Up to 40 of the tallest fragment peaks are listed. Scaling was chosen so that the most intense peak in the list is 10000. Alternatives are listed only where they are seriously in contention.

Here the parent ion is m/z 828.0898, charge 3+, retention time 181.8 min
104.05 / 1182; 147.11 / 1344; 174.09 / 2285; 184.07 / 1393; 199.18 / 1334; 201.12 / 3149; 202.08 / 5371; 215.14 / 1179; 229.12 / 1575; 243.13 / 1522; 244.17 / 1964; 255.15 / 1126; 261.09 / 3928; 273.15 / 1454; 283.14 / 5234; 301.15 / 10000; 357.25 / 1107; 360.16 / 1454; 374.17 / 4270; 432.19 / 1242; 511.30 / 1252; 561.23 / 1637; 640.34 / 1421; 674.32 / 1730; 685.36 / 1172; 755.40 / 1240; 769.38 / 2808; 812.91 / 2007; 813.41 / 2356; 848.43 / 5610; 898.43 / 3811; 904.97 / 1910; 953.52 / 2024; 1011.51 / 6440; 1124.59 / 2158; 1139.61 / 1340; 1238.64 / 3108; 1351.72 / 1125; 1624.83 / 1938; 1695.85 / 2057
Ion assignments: 147.11 y1 +K, 511.30 y4 +NHI, 640.34 y5 +E, 769.38 y6 +E, 898.43 y7 +E, 1011.51 y8 +L, 1124.59 y9 +I, 1238.64 y10 +N, 1351.72 y11 +L, 755.40 y13++ +GT, 1624.83 y14 +N[Deamidated], 812.91 y14++, 1695.85 y15 +A, 848.43 y15++, 904.97 y16++ +I, 202.08 b2 +NS, 301.15 b3 +V, 432.19 b4 +M, 561.23 b5 +E, 674.32 b6 +L, 184.07 b2-H2O, 283.14 b3-H2O, 174.09 a2, 273.15 a3, 215.14 internal TL, 243.13 internal EL, 261.09 internal ME, 360.16 internal VME, 374.17 internal MEL, 104.05 imm. M, 813.41 y14++ isotope
Ranked matches: {"NSVMELIAN[Deamidated]GTLNILEEENHIK": "very strong, 99%"}
Modified residues: deamidation on N9
Precursor mass error: +2.2 ppm
Share of listed intensity explained: 85%
Protein match: Exportin-5 (XPO5, Q9HAV4)
Protein positions: 92-113
Neutral mass: 2481.248 Da

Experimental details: Taxonomy: Homo sapiens. The sample: strain: MCF7; material: cell line. The protease here was trypsin. Fragmented using HCD.